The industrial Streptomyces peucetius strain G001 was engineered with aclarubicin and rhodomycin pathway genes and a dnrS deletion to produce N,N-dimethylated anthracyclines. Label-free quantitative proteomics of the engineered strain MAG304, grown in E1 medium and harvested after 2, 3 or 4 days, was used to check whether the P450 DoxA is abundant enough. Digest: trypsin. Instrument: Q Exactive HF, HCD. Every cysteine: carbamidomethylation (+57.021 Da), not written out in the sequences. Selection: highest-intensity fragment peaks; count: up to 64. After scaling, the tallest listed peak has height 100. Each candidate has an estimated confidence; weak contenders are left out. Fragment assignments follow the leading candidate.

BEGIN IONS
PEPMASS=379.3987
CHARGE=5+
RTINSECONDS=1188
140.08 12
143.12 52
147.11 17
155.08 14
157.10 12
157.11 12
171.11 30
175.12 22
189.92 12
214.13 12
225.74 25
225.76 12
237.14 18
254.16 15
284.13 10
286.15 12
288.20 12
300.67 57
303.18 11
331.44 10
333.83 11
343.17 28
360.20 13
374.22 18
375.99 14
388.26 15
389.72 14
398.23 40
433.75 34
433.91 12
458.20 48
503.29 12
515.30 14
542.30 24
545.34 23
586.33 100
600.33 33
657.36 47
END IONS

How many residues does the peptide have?
16 residues in total.

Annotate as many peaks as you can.
y1+ (175.12), y2+ (303.18), y3+ (374.22), y5+ (542.30), y7++ (398.23), y8++ (433.75), b2+ (214.13), b3+ (343.17), b4+ (458.20), y1-H2O+ (157.11), y2-NH3+ (286.15), y7-NH3++ (389.72), prec-NH3^5 (375.99)

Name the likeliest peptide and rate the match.
RGEDHRFEAPRPAAQR 99%

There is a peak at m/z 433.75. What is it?
m/z: 433.75 | Ion: y8++ | Description: the last 8 residues (APRPAAQR), charge 2+

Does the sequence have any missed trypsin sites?
Number missed: 2, directly after R1 and R6.

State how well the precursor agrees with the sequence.
+3.0 ppm, based on a calculated m/z of 379.3976.

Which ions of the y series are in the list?
y1, y2, y3, y5, y7 and y8.